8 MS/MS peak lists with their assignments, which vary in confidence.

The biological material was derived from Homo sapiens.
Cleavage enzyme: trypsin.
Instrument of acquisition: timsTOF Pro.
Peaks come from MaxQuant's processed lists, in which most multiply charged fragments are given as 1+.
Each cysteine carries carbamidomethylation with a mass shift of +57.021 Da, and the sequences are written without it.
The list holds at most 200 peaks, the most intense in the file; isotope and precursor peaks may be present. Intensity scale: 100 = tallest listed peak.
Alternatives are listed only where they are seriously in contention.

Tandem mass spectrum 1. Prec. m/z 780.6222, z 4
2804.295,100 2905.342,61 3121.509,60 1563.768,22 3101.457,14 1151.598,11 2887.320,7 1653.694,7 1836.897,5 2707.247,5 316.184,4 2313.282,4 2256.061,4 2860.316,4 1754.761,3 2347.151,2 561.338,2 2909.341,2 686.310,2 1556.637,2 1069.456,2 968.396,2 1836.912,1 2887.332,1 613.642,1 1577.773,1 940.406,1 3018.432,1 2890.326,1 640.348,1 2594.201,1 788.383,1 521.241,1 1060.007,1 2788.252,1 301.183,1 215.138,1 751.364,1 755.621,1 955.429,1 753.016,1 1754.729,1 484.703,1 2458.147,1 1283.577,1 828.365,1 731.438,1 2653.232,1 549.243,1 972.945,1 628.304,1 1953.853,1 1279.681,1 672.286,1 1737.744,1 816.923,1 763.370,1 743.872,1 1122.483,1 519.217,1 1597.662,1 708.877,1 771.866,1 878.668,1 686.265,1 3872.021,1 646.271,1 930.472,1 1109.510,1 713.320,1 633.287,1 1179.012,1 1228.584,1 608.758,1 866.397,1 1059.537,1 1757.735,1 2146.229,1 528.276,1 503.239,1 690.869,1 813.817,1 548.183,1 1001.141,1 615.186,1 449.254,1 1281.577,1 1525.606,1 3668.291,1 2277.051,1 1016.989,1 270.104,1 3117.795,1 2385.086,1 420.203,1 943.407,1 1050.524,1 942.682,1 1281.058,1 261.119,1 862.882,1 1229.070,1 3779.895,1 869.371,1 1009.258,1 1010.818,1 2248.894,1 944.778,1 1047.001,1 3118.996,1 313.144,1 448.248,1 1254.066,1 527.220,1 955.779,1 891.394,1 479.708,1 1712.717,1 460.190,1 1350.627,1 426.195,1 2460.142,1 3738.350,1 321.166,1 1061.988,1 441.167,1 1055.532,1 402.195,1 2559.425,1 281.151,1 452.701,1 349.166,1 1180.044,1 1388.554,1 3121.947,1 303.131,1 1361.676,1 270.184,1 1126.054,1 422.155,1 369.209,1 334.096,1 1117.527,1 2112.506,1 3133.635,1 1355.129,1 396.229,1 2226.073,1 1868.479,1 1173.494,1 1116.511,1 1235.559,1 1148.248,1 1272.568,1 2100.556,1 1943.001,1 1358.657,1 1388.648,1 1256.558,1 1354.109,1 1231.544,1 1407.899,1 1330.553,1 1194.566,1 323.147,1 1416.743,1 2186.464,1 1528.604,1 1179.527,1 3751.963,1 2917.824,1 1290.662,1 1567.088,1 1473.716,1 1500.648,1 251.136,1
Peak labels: 215.138 (b2), 316.184 (b3), 323.147 (GGHA internal), 349.166 (PGGH internal), 420.203 (PGGHA internal), 426.195 (CHK internal), 549.243 (PGGHAE internal), 561.338 (y5), 633.287 (b13-H2O++), 640.348 (y11++), 686.310 (PYCHK internal), 708.877 (y12++), 1060.007 (y18++), 1151.598 (y10), 1228.584 (y21++), 1279.681 (y11), 1283.577 (b13), 1354.109 (y24++), 1416.743 (y12), 1836.897 (y15), 2256.061 (y19), 2385.086 (y20), 2707.247 (y24), 2804.295 (y25), 2887.320 (y26-H2O), 2905.342 (y26), 3018.432 (y27)
Proposed peptide: TLTPGGHAEHD[Dehydrated]GQPYCHKPCYGILFGPK (0.35)
Observed mass: 3118.460 Da

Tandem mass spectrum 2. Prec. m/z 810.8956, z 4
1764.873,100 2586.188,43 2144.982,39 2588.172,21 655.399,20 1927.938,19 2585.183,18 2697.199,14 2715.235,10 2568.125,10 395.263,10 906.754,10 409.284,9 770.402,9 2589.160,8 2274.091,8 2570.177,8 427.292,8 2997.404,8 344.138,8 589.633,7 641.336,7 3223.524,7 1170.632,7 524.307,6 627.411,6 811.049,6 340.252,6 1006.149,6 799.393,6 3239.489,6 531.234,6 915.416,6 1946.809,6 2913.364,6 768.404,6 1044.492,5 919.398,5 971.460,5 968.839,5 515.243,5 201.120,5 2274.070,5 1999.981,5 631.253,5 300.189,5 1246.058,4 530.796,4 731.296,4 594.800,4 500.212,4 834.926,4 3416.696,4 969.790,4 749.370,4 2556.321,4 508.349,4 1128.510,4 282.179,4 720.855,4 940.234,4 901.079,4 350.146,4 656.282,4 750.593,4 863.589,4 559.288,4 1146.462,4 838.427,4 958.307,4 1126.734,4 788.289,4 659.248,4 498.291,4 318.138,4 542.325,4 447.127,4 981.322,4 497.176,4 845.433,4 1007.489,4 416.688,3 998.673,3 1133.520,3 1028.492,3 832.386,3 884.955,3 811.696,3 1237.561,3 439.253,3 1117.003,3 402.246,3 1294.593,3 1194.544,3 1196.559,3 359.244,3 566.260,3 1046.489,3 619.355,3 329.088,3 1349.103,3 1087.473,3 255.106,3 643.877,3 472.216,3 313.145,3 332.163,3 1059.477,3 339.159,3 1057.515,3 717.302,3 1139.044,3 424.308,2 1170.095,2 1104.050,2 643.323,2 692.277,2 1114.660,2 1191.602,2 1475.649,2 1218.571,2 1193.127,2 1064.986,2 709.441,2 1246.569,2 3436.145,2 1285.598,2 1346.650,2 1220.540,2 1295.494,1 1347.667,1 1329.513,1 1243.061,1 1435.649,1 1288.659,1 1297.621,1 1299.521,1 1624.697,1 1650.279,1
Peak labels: 409.284 (b4-H2O), 427.292 (b4), 508.349 (b5-H2O), 594.800 (y9++), 627.411 (a6), 643.323 (y15+++), 655.399 (b6), 659.248 (PTDQGC internal), 720.855 (y11++), 768.404 (y6), 1044.492 (y16++), 1128.510 (y18-NH3++), 1194.544 (y19++), 1349.103 (y22-H2O++), 1764.873 (y14), 1927.938 (y15), 2144.982 (y17), 2568.125 (y21-H2O), 2586.188 (y21), 2697.199 (y22-H2O), 2715.235 (y22), 2997.404 (y25-NH3)
Proposed peptide: ILLSVEPTDQGCYPLNN[Deamidated]HLFCKPCHVK (0.45) / ILLSVEPTDQGCYPLN[Deamidated]NHLFCKPCHVK (0.05)
The peaks do not settle the modification site.
Observed mass: 3239.553 Da

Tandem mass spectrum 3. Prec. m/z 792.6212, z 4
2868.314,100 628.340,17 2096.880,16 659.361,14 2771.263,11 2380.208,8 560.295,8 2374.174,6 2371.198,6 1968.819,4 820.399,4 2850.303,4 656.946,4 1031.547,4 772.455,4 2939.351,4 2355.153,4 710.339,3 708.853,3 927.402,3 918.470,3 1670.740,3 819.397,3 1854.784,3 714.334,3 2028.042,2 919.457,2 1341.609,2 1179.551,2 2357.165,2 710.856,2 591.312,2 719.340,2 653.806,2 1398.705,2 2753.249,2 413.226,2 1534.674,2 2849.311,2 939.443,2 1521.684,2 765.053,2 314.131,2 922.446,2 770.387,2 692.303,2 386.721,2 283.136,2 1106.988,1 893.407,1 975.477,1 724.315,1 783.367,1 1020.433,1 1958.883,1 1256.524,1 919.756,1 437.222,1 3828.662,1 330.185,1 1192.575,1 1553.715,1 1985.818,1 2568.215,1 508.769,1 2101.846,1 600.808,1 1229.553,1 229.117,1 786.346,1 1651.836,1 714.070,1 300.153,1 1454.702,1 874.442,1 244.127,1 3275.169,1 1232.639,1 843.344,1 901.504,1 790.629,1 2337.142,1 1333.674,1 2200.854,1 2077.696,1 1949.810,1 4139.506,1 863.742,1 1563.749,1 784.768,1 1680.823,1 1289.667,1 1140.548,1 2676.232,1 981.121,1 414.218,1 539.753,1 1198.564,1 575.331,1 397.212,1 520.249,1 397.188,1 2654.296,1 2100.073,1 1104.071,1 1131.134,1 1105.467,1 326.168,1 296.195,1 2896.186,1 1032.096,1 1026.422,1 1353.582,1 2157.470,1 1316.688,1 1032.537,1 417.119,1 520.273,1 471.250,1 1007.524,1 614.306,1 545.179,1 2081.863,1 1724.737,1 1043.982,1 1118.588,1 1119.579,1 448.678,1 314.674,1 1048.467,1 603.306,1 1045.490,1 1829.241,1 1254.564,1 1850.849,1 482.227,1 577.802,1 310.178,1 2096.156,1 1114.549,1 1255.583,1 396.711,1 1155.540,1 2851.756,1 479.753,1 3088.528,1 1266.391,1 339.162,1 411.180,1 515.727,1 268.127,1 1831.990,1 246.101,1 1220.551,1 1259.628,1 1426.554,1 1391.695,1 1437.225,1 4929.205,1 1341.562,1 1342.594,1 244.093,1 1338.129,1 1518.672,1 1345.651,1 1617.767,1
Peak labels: 229.117 (b2), 244.093 (EN internal), 300.153 (b3), 330.185 (y5++), 386.721 (y6++), 397.212 (b4), 413.226 (y3), 560.295 (y4), 600.808 (y10++), 659.361 (y5), 710.339 (b7), 772.455 (y6), 1220.551 (y21-H2O++), 1229.553 (y21++), 1949.810 (b18-H2O), 2753.249 (y24-H2O), 2771.263 (y24), 2850.303 (y25-H2O), 2868.314 (y25), 2939.351 (y26)
Proposed peptide: DLAPPSEPSESFQ[Deamidated]EHTVDGENQIVFTHR (0.50) / DLAPPSEPSESFQEHTVDGENQ[Deamidated]IVFTHR (0.15) / DLAPPSEPSESFQEHTVDGEN[Deamidated]QIVFTHR (0.05)
The peaks do not settle the modification site.
Observed mass: 3166.456 Da

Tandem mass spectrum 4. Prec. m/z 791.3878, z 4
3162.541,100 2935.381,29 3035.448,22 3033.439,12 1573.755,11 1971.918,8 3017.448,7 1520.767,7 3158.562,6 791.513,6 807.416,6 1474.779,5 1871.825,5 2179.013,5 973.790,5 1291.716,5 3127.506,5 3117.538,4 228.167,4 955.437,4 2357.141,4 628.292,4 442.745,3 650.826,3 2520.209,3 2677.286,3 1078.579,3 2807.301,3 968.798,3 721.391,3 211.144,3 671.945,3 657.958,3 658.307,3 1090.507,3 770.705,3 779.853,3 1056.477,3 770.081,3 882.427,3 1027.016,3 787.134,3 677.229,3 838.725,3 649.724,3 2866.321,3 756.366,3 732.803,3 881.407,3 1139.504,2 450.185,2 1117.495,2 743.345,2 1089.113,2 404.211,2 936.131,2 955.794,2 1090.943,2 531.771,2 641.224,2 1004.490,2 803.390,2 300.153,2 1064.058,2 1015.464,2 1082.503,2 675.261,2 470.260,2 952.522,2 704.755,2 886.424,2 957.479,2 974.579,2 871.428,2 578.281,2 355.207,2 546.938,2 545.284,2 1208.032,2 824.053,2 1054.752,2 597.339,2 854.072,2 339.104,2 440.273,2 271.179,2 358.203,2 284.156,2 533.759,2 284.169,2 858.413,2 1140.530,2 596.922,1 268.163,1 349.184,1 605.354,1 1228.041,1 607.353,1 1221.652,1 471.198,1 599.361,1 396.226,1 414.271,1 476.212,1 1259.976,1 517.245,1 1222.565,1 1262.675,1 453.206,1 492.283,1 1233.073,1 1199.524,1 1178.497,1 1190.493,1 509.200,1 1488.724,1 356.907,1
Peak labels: none
Proposed peptide: not identified
Observed mass: 3161.522 Da

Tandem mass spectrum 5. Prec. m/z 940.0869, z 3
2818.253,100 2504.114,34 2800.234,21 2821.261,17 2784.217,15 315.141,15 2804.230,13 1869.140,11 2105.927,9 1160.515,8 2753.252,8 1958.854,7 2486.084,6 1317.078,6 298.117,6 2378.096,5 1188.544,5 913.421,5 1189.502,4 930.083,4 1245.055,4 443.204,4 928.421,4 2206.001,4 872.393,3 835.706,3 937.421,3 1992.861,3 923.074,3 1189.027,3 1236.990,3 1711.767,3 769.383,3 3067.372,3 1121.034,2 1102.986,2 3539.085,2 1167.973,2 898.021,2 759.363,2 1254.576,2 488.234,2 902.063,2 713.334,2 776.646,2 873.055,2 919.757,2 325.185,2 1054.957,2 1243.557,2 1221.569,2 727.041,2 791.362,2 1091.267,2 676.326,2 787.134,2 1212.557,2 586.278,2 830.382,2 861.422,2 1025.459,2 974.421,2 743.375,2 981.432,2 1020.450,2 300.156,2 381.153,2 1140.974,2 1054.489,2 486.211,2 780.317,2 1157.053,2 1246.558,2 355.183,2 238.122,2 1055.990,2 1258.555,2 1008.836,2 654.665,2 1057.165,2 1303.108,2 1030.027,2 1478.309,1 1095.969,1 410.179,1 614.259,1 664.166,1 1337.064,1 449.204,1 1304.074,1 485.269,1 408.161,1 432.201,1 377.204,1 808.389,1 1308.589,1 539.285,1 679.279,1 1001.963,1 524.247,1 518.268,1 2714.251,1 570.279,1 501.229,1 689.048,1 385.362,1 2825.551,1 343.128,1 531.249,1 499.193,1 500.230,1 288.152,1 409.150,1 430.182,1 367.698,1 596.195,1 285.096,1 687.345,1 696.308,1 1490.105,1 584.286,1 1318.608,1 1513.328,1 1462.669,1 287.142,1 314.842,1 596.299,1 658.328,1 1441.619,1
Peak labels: 298.117 (b2-NH3), 315.141 (b2), 443.204 (b3), 500.230 (b4), 539.285 (y4), 614.259 (b5), 658.328 (y5-H2O), 696.308 (b6-NH3), 713.334 (b6), 780.317 (b13-H2O++), 791.362 (y6), 928.421 (y7), 937.421 (b16-NH3++), 1102.986 (y18++), 1188.544 (y20++), 1243.557 (y21-H2O++), 1711.767 (y14), 1958.854 (y16), 2105.927 (y17), 2486.084 (y21-H2O), 2504.114 (y21), 2818.253 (precursor)
Proposed peptide: WQQGNVFSCSVM[Oxidation]HEALHN[Deamidated]HYTQK (0.55) / WQQGNVFSCSVM[Oxidation]HEALHNHYTQ[Deamidated]K (0.30)
The peaks do not settle the modification site.
Observed mass: 2817.239 Da

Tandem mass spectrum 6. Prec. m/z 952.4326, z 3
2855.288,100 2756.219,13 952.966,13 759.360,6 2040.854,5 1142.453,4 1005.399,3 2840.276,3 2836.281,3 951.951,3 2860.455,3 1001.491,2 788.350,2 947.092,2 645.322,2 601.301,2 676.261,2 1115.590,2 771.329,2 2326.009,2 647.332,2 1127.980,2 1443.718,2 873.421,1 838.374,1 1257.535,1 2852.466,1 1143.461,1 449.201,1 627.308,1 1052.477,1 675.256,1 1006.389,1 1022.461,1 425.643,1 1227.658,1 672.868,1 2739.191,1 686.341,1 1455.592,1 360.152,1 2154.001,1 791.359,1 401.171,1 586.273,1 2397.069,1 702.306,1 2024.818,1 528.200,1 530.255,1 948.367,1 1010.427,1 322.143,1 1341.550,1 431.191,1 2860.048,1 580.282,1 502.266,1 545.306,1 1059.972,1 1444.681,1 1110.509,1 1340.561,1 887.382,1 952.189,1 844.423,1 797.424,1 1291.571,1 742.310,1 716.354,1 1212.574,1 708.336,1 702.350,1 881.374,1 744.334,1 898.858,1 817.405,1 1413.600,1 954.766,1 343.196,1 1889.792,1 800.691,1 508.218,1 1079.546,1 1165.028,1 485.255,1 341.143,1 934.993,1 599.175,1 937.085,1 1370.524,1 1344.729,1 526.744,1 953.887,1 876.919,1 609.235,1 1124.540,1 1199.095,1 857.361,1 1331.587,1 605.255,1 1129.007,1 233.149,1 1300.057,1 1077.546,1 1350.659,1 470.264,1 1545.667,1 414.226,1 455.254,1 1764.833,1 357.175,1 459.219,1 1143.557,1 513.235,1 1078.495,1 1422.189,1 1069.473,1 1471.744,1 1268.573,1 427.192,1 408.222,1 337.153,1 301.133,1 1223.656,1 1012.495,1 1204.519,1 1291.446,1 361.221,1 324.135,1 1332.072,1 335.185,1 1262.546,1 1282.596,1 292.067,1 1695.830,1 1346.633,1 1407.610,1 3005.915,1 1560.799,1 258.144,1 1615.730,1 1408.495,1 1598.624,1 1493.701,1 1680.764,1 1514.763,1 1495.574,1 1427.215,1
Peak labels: 258.144 (y2-NH3), 459.219 (b4), 502.266 (a5), 530.255 (b5), 601.301 (b6), 702.306 (y7), 702.350 (b7), 797.424 (b8-H2O), 948.367 (y9), 1005.399 (y10), 1127.980 (y22++), 1142.453 (y11), 1143.461 (y11 M+1), 1262.546 (b25++), 1341.550 (y13), 1443.718 (b14), 1695.830 (b17-H2O), 2040.854 (y20), 2154.001 (b21), 2326.009 (y23), 2397.069 (y24), 2739.191 (y27-NH3), 2756.219 (y27), 2855.288 (precursor)
Proposed peptide: VPFDAATLHTSTAMAAQHGMDDD[Dehydrated]GTGQK (0.10) / VPFDAATLHTSTAMAAQHGMDD[Dehydrated]DGTGQK (0.10) / VPFDAATLHTSTAMAAQHGMD[Dehydrated]DDGTGQK (0.10)
The peaks do not settle the modification site.
Observed mass: 2854.276 Da

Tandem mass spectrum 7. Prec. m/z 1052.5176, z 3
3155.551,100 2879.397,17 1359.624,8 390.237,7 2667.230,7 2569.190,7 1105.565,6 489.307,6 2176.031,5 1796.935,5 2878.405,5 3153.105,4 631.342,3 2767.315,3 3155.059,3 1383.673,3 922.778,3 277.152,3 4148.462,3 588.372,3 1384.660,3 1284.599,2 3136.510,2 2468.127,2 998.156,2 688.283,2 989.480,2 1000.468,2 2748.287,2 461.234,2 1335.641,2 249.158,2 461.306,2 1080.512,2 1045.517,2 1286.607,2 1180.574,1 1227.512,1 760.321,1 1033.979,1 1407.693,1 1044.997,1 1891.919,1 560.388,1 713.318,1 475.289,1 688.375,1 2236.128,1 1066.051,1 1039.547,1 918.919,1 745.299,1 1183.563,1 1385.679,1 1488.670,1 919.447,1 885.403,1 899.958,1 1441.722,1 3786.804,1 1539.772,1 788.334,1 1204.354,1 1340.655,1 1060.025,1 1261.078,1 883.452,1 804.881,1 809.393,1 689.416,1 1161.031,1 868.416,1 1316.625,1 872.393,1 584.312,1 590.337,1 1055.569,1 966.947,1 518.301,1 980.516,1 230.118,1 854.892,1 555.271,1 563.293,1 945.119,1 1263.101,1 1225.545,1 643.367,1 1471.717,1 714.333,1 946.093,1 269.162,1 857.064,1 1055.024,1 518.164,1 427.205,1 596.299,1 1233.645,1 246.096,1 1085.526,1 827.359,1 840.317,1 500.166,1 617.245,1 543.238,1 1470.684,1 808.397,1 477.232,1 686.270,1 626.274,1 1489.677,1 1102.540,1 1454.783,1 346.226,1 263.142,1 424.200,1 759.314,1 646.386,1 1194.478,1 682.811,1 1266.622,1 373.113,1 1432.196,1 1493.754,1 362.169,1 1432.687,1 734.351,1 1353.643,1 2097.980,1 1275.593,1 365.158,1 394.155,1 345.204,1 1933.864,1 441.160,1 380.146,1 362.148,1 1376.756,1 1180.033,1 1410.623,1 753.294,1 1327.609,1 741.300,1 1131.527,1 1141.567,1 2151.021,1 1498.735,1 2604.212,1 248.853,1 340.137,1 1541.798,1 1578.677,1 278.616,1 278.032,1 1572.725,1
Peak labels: 249.158 (a2), 277.152 (b2), 390.237 (b3), 461.234 (y4), 489.307 (b4), 588.372 (b5), 631.342 (y6), 689.416 (b6), 918.919 (y17++), 922.778 (y26+++), 980.516 (b9), 1045.517 (y10), 1085.526 (y11-NH3), 1102.540 (y11), 1225.545 (y23-NH3++), 1263.101 (b23++), 1275.593 (y24-H2O++), 1284.599 (y24++), 1359.624 (y13), 1383.673 (y26++), 1488.670 (y14), 1489.677 (y14 M+1), 1539.772 (b14), 1796.935 (b16), 2151.021 (b20-NH3), 2176.031 (y20), 2667.230 (y25), 2748.287 (y26-H2O), 2879.397 (y27), 3155.551 (precursor)
Proposed peptide: YLIVVTD[Dehydrated]GHPLEGYKEPCGGLEDAVNEAK (0.25) / YLIVVT[Dehydrated]DGHPLEGYKEPCGGLEDAVNEAK (0.10)
The peaks do not settle the modification site.
Observed mass: 3154.531 Da

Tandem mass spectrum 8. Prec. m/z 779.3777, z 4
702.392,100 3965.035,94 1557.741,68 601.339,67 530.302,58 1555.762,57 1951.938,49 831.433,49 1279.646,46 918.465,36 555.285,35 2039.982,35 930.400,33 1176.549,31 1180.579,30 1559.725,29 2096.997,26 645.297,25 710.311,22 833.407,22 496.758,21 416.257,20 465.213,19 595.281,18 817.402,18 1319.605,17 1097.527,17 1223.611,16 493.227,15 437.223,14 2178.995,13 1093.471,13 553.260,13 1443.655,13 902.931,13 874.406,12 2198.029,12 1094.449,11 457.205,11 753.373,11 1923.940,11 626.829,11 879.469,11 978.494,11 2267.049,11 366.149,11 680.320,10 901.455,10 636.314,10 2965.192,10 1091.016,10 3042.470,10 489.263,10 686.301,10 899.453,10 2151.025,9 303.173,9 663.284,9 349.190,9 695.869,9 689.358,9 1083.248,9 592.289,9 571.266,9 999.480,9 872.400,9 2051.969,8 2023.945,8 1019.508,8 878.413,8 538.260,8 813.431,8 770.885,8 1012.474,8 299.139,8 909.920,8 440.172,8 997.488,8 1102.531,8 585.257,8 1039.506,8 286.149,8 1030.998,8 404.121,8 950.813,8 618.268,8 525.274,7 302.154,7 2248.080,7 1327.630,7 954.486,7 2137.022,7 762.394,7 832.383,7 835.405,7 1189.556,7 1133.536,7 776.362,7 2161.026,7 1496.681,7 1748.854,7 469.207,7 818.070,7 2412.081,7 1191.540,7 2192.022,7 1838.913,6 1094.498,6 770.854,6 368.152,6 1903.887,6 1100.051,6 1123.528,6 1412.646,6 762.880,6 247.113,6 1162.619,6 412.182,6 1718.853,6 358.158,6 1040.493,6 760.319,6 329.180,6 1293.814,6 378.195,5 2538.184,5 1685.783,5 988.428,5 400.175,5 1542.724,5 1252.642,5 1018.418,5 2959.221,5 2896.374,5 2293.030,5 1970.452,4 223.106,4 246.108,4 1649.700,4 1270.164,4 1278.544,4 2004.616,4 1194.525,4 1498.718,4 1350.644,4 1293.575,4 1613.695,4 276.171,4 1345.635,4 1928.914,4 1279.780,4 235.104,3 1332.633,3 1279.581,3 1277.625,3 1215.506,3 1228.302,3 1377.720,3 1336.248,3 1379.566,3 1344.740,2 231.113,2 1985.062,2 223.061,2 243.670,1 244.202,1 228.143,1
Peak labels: 223.106 (a2), 246.108 (SGT internal), 286.149 (y2-NH3), 303.173 (y2), 416.257 (y3), 493.227 (b4), 530.302 (y4), 592.289 (b5), 601.339 (y5), 680.320 (b19+++), 702.392 (y6), 753.373 (b14++), 813.431 (y7-H2O), 817.402 (b15++), 831.433 (y7), 874.406 (b16++), 901.455 (y8-NH3), 902.931 (b17++), 909.920 (y17-NH3++), 918.465 (y8), 1019.508 (y9), 1039.506 (b20-H2O++), 1133.536 (b22-H2O++), 1180.579 (b11), 1279.646 (b12), 1350.644 (y13-NH3), 1557.741 (precursor++), 1923.940 (a18), 1951.938 (b18), 2178.995 (b21-H2O), 2267.049 (b22-NH3)
Proposed peptide: SYIEVSHGLGHVPQ[Deamidated]QNGFSGTSETANIQR (0.80) / SYIEVSHGLGHVPQQ[Deamidated]NGFSGTSETANIQR (0.10) / SYIEVSHGLGHVPQQN[Deamidated]GFSGTSETANIQR (0.05)
The peaks do not settle the modification site.
Organism: Homo sapiens; Observed mass: 3113.482 Da